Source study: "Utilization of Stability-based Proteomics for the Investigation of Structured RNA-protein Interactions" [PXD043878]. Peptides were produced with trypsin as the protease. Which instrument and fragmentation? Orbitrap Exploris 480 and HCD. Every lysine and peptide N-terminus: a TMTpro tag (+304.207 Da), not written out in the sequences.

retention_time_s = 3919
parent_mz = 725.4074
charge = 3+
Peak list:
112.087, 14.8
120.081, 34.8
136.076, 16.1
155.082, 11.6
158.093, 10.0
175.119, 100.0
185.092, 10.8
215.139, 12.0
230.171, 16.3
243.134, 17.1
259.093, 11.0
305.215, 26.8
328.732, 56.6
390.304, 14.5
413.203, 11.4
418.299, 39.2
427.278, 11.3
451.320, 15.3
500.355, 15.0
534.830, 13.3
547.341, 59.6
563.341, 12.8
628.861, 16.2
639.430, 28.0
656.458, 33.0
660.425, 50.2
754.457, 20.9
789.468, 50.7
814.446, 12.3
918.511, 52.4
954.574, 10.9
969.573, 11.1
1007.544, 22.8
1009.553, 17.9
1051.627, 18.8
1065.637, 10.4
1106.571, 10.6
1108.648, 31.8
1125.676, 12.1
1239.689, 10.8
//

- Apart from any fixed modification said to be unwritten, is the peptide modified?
  No, none.

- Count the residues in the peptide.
  The peptide is 16 residues long.

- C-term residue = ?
  Arginine, written R.

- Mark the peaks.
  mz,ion
175.119,y1
656.458,y5
328.732,y5++
534.830,y9++
1125.676,y10
563.341,y10++
628.861,y11++
814.446,y14++
418.299,b1
547.341,b2
660.425,b3
789.468,b4
918.511,b5
1106.571,b7
158.093,y1-NH3
427.278,y3-NH3
639.430,y5-NH3
754.457,y6-NH3
954.574,y8-NH3
1051.627,y9-NH3
1108.648,y10-NH3
1239.689,y11-NH3
390.304,a1
155.082,internal GP
185.092,internal PS
215.139,internal EL-CO
243.134,internal EL
259.093,internal EE
413.203,internal PSLD
112.087,immonium R-NH3
305.215,whole tag

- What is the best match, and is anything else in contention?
  IELEEMGPSLDLVLRR
Probability: 99%
Other possibilities: nothing close

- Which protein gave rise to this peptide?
  Ribosome production factor 2 homolog (RPF2, Q9H7B2), residues 212 to 227.

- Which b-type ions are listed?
  b1, b2, b3, b4, b5 and b7.

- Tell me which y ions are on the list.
  y1, y5, y9, y10, y11 and y14.

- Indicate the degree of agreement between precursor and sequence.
  That is an error of -4.5 ppm, since the calculated m/z is 725.4107.